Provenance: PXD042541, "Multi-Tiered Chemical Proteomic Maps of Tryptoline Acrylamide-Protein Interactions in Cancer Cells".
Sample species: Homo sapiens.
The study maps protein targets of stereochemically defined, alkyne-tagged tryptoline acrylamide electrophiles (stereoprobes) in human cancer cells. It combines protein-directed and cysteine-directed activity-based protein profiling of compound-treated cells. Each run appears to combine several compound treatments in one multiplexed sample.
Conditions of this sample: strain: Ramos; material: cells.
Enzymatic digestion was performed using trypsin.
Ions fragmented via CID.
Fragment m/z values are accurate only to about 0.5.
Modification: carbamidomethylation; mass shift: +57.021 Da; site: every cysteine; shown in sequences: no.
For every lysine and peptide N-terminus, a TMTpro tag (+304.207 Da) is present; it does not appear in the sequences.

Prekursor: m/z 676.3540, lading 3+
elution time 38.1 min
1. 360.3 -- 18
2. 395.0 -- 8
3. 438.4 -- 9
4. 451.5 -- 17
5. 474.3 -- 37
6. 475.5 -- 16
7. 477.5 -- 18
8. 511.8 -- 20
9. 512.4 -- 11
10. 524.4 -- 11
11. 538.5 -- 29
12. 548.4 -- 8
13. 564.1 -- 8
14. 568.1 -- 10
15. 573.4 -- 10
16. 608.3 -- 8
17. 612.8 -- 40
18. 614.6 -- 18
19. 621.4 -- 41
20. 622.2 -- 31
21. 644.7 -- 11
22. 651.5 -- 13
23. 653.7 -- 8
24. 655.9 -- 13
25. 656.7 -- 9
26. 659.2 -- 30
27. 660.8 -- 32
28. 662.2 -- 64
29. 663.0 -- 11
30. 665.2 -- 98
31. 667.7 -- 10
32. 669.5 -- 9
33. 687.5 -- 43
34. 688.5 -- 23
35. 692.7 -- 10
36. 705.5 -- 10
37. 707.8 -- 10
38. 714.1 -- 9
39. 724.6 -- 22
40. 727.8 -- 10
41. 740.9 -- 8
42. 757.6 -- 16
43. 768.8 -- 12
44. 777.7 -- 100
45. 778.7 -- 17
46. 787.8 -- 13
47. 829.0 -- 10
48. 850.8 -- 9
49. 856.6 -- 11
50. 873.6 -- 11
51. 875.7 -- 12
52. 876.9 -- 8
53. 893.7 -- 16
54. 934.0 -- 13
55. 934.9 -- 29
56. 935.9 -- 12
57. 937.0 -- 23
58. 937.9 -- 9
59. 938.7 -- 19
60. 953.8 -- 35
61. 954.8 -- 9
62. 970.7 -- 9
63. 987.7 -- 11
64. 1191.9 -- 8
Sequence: AVTETSFNSVNVNGQR
ID confidence: firm, 99%
Also possible: nothing close
Formula: C79[13C]7H140N24[15N]2O30; Calculated monoisotopic mass: 2026.0404 Da; Error: -0.1 ppm; Intensity explained: 38%; Stretches of unproven order: A1-E4, T5-S6, G14-R16
Ion assignments: 360.3 (y3) | 474.3 (y4) | 548.4 (a3) | 568.1 (y10++) | 573.4 (y5) | 612.8 (b9-H2O++) | 621.4 (b9++) | 662.2 (y12++) | 669.5 (y6-H2O) | 687.5 (y6) | 688.5 (y6 isotope) | 705.5 (b4) | 777.7 (b12++) | 873.6 (y8) | 875.7 (b6-H2O) | 893.7 (b6) | 987.7 (y9)